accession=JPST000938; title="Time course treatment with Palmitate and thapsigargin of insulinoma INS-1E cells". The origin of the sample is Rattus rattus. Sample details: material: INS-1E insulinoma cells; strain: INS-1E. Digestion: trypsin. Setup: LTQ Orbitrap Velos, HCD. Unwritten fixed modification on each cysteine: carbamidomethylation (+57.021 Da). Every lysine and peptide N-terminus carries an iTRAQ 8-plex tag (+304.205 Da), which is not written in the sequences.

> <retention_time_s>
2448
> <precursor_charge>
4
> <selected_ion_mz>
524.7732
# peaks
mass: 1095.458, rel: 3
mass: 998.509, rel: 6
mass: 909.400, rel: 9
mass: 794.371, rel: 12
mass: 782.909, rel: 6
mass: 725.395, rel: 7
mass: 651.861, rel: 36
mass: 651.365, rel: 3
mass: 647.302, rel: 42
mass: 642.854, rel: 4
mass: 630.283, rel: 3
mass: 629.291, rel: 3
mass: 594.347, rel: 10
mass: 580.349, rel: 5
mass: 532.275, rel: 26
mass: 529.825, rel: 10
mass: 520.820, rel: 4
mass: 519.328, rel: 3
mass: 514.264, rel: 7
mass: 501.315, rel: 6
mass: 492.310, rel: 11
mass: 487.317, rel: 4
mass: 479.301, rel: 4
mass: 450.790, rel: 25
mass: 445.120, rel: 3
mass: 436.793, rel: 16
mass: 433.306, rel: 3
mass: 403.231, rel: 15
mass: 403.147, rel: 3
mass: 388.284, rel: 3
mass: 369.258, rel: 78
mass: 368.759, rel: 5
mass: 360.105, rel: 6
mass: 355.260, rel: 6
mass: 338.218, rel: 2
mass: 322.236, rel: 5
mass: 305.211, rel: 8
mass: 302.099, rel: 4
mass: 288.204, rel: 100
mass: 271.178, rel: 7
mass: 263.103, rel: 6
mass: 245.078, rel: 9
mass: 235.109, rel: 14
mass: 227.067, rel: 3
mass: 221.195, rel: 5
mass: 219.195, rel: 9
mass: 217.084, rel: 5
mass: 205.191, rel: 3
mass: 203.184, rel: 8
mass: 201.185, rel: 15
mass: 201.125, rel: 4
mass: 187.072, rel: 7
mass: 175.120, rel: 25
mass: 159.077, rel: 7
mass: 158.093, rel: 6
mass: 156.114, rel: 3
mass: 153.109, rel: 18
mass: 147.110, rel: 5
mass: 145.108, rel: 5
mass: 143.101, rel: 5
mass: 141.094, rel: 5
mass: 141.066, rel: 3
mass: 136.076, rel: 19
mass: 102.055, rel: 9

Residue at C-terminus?
Arginine, written R.

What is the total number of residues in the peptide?
The peptide is 12 residues long.

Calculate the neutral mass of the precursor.
The m/z less the proton mass (1.00728), all multiplied by 4, is 2095.064 Da.

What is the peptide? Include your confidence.
KYTGEDFDEDLR [almost certain, 99%]

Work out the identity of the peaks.
102.06 [imm(E)]; 136.08 [imm(Y)]; 141.07 [int. TG-H2O]; 158.09 [y1-NH3+]; 159.08 [int. TG]; 175.12 [y1+]; 187.07 [int. GE]; 217.08 [int. ED-CO]; 227.07 [int. ED-H2O]; 235.11 [int. DF-CO]; 245.08 [int. ED]; 263.10 [int. DF]; 271.18 [y2-NH3+]; 288.20 [y2+]; 302.10 [int. GED]; 305.21 [whole tag]; 360.11 [int. DED]; 369.26 [b1++]; 403.15 [int. TGED]; 403.23 [y3+]; 450.79 [b2++]; 492.31 [b3-H2O++]; 501.32 [b3++]; 514.26 [y4-H2O+]; 520.82 [b4-H2O++]; 529.83 [b4++]; 532.28 [y4+]; 594.35 [b5++]; 629.29 [y5-H2O+]; 630.28 [y5-NH3+]; 642.85 [b6-H2O++]; 647.30 [y5+]; 651.86 [b6++]; 725.40 [b7++]; 782.91 [b8++]; 794.37 [y6+]; 909.40 [y7+]; 1095.46 [y9+]

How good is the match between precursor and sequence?
m/z calculated: 524.7744. Resulting error: -2.2 ppm.

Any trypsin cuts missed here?
Yes: after K1 (1 in all).

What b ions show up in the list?
b1, b2, b3, b4, b5, b6, b7 and b8.